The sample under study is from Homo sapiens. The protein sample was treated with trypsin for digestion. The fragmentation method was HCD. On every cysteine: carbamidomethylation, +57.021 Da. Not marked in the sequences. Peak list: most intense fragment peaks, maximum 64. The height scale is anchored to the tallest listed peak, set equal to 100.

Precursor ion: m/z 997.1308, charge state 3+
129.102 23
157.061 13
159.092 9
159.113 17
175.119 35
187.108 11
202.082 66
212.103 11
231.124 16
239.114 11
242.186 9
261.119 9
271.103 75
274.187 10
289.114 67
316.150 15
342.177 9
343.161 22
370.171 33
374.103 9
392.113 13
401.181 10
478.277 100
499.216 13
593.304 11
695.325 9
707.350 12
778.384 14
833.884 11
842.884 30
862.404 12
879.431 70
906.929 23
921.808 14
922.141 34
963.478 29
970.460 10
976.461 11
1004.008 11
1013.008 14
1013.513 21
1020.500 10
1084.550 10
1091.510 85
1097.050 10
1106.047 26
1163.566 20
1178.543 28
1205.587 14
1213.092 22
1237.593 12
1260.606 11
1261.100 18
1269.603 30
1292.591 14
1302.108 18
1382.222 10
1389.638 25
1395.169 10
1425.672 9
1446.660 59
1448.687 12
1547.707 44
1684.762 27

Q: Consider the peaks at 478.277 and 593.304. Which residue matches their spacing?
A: Gap: 115.027 | Match: aspartate (D) | Residue mass: 115.027

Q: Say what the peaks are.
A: 175.119 -> y1 +R; 274.187 -> y2 +V; 478.277 -> y4 +GF; 593.304 -> y5 +D; 707.350 -> y6 +N; 778.384 -> y7 +A; 879.431 -> y8 +T; 1091.510 -> y10 +PD; 1178.543 -> y11 +S; 1292.591 -> y12 +N; 1389.638 -> y13 +P; 695.325 -> y13(2+); 1446.660 -> y14 +G; 1547.707 -> y15 +T; 1684.762 -> y16 +H; 842.884 -> y16(2+); 906.929 -> y17(2+) +K; 963.478 -> y18(2+) +L; 1013.008 -> y19(2+) +V; 1106.047 -> y20(2+) +W; 1163.566 -> y21(2+) +D; 202.082 -> b2 +SN; 289.114 -> b3 +S; 862.404 -> y8-17; 833.884 -> y16-18(2+); 1004.008 -> y19-18(2+); 1097.050 -> y20-18(2+); 271.103 -> b3-18; 370.171 -> b4-18; 499.216 -> b5-18; 261.119 -> a3; 159.113 -> SV-28 internal; 187.108 -> SV internal; 212.103 -> PN internal; 239.114 -> HT internal; 242.186 -> LK internal; 316.150 -> SVE internal; 374.103 -> EM[Oxidation]D-18 internal; 392.113 -> EM[Oxidation]D internal; 401.181 -> DWV internal; 159.092 -> immonium W; 1013.513 -> y19(2+) iso1

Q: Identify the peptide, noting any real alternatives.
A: SNSVEM[Oxidation]DWVLKHTGPNSPDTANDGFVR, probability 0.99